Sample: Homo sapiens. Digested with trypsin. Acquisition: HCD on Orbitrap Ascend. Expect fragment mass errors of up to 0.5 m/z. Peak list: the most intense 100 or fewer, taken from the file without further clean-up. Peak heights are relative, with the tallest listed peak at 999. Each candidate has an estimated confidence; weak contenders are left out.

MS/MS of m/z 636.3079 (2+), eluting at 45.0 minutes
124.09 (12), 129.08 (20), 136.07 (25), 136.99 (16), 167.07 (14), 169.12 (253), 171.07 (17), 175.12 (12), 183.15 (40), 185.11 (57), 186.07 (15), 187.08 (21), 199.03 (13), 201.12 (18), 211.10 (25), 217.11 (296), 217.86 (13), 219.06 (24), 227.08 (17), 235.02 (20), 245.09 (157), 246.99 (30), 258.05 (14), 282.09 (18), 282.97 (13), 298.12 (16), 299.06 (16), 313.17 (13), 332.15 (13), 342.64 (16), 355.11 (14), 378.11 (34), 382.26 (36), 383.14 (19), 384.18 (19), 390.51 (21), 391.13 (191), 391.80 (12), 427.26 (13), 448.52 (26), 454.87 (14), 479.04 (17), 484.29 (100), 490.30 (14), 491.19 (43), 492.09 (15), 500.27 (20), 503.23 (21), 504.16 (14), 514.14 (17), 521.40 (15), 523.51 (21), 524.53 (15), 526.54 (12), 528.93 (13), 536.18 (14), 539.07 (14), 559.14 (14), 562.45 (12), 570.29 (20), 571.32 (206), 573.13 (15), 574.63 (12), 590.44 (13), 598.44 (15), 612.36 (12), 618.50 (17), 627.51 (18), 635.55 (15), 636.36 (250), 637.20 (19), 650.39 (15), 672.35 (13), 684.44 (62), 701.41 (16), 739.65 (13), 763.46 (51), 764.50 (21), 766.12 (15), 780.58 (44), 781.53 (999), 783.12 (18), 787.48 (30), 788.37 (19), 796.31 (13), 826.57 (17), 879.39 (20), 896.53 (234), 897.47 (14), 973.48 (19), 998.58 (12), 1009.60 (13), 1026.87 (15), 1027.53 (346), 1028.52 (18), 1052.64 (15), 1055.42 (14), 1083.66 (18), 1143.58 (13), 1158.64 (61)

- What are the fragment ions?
  185.11 = y1 | 484.29 = y4 | 571.32 = y5 | 684.44 = y6 | 781.53 = y7 | 391.13 = y7^2 | 896.53 = y8 | 1027.53 = y9 | 1158.64 = y10 | 245.09 = b2 | 491.19 = b4 | 763.46 = y7-H2O | 382.26 = y7-H2O^2 | 570.29 = b5-H2O | 217.11 = a2 | 492.09 = b4 M+1 | 897.47 = y8 M+1 | 1028.52 = y9 M+1

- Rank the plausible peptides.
  - LMMDPLSGQNR(+10.01), 99%

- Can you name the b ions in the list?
  b2 and b4.